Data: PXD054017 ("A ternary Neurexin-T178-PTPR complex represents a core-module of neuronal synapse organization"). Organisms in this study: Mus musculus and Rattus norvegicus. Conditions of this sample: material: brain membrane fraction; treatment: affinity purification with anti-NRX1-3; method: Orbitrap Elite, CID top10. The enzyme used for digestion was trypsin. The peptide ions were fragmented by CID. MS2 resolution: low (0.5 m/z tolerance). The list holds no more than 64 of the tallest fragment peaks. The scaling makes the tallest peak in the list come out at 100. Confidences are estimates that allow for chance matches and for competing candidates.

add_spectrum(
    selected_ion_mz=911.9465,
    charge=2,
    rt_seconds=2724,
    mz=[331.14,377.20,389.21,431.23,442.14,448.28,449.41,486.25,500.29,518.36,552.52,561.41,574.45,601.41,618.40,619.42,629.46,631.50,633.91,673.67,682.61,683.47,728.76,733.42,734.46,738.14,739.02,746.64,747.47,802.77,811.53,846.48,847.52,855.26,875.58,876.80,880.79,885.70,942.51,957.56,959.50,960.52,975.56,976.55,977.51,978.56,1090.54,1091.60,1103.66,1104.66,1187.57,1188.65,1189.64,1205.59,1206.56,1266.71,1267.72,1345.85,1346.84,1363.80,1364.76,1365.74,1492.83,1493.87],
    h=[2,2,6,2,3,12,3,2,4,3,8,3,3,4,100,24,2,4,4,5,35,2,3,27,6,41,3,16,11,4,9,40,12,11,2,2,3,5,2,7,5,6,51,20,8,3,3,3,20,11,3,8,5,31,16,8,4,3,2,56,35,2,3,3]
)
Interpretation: NSEEPYKEIDGIATTR (confidence 99%)
Modifications: none | Formula: C77H123N21O30 | Matched intensity: 88% | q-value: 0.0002 | Measured neutral mass: 1821.878 Da | Residues the ladder does not order: T14-R16
Fragment matches: 331.14 (b3), 377.20 (y3), 431.23 (y4-NH3), 442.14 (b4-H2O), 448.28 (y4), 449.41 (y4 isotope), 552.52 (y10++), 561.41 (y5), 601.41 (y6-NH3), 618.40 (y6), 619.42 (y6 isotope), 633.91 (y11++), 682.61 (y12++), 733.42 (y7), 734.46 (y7 isotope), 738.14 (y13-H2O++), 811.53 (y14++), 846.48 (y8), 847.52 (y8 isotope), 855.26 (y15++), 957.56 (y9-H2O), 959.50 (b8-H2O), 960.52 (b8-NH3), 975.56 (y9), 976.55 (y9 isotope), 977.51 (b8), 978.56 (b8 isotope), 1090.54 (b9), 1103.66 (y10), 1104.66 (y10 isotope), 1187.57 (b10-H2O), 1188.65 (b10-NH3), 1189.64 (b10-NH3 isotope), 1205.59 (b10), 1206.56 (b10 isotope), 1266.71 (y11), 1267.72 (y11 isotope), 1345.85 (y12-H2O), 1346.84 (y12-H2O isotope), 1363.80 (y12), 1364.76 (y12 isotope), 1492.83 (y13), 1493.87 (y13 isotope)